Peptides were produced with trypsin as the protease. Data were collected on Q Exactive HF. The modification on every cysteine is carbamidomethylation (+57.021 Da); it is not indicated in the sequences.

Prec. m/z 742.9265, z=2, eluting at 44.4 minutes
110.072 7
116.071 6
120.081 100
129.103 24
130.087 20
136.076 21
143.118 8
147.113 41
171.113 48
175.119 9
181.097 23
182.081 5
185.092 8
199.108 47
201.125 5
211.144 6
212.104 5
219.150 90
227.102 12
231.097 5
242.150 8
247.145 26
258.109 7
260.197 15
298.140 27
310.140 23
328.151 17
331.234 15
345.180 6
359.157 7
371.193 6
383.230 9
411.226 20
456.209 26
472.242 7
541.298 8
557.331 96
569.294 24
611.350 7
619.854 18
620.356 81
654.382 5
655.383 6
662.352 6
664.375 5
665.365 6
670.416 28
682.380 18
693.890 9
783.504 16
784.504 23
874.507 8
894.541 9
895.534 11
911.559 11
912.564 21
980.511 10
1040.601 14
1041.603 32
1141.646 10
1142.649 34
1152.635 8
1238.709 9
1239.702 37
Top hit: unassigned